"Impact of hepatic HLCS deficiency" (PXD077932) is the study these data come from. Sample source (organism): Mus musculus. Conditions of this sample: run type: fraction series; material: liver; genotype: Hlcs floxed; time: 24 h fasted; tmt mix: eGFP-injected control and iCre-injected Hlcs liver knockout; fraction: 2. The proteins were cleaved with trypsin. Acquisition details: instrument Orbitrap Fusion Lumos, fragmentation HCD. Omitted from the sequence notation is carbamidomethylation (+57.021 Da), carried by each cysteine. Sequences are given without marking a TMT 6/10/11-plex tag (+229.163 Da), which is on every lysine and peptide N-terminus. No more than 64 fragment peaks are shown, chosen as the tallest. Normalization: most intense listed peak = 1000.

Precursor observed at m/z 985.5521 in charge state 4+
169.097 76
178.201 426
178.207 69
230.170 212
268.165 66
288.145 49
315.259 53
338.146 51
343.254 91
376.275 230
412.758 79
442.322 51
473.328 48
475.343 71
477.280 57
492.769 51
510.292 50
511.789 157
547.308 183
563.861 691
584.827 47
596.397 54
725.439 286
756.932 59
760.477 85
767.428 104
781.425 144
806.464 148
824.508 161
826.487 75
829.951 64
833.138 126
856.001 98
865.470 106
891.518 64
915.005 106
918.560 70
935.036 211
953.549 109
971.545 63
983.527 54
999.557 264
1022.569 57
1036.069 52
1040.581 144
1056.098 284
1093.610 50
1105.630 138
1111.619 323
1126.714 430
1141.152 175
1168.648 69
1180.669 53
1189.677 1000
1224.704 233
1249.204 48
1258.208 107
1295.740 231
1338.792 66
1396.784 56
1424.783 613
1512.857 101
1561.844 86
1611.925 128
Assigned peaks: y1+ +K at 376.275 | y2+ +V at 475.343 | y5+ +GEV at 760.477 | y8+ +PIR at 1126.714 | y8++ at 563.861 | y10+ +PD at 1338.792 | y12+ +SS at 1512.857 | y12++ at 756.932 | y13+ +V at 1611.925 | y13++ at 806.464 | y14++ +V at 856.001 | y15++ +A at 891.518 | y16++ +S at 935.036 | y17++ +E at 999.557 | y18++ +L at 1056.098 | y19++ +V at 1105.630 | y20++ +A at 1141.152 | y21++ +P at 1189.677 | y22++ +H at 1258.208 | b1+ +I at 343.254 | b4+ +GPV at 596.397 | b5+ +E at 725.439 | b6+ +V at 824.508 | b7+ +E at 953.549 | b8+ +S at 1040.581 | b9+ +A at 1111.619 | b10+ +L at 1224.704 | b11+ +A at 1295.740 | b12+ +E at 1424.783 | b13+ +H at 1561.844 | b13++ at 781.425 | b14++ +P at 829.951 | b15++ +A at 865.470 | b16++ +V at 915.005 | b17++ +L at 971.545 | b18++ +E at 1036.069 | y21-H2O++ at 1180.669 | y22-H2O++ at 1249.204 | b8-H2O+ at 1022.569 | b9-H2O+ at 1093.610 | a1+ at 315.259 | a12+ at 1396.784 | int(PA) at 169.097 | int(PAV) at 268.165 | int(AEH) at 338.146 | int(PAVLE) at 510.292 | tag ion at 230.170
Proposed peptides:
* IGPVEVESALAEHPAVLESAVVSSPDPIRGEVVK (confident)
Modifications: only the fixed ones; Molecular formula: C170[13C]8H294N42[15N]2O55; Monoisotopic mass: 3938.1770 Da; Matched intensity: 82%; Bonds covered: 25 of 33; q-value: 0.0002; From protein: Acyl-coenzyme A synthetase ACSM5, mitochondrial (Acsm5, Q8BGA8); Order not shown by the fragments: G2-V4, P25-D26, P27-R29, G30-V32